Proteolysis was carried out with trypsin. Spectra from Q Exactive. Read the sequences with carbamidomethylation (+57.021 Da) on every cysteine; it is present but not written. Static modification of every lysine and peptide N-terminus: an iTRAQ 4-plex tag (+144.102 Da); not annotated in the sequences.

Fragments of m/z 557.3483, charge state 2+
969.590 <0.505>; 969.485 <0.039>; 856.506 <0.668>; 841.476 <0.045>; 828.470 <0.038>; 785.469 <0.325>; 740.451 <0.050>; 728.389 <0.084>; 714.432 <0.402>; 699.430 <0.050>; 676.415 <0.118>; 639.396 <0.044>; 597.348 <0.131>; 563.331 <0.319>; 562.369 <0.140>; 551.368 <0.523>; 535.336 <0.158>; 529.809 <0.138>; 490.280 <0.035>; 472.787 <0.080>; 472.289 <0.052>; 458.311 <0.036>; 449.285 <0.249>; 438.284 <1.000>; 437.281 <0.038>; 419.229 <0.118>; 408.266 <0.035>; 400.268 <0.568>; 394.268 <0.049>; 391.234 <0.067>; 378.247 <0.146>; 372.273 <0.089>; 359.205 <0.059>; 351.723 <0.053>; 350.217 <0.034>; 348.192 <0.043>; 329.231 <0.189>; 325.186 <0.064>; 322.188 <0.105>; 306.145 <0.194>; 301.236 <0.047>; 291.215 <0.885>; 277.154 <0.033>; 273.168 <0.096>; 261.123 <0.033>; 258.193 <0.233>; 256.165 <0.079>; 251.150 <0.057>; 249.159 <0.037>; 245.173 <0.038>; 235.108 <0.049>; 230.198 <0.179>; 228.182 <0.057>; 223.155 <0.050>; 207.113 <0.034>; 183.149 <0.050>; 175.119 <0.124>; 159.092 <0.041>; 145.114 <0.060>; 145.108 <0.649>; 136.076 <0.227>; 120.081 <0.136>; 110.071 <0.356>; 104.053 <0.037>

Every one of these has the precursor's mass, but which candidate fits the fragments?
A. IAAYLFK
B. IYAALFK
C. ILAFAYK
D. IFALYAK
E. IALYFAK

It's A: IAAYLFK.

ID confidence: secure
Fragment ions: y1 291.215, y2 438.284, y3 551.368, y4 714.432, y5 785.469, y6 856.506, b1 258.193, b2 329.231, b3 400.268, b4 563.331, b5 676.415, a1 230.198, a2 301.236, a3 372.273, a4 535.336, AY-CO internal 207.113, AY internal 235.108, YL-CO internal 249.159, YL internal 277.154, AAY internal 306.145, AYL internal 348.192, AAYL internal 419.229, immonium F 120.081, immonium Y 136.076, intact tag 145.108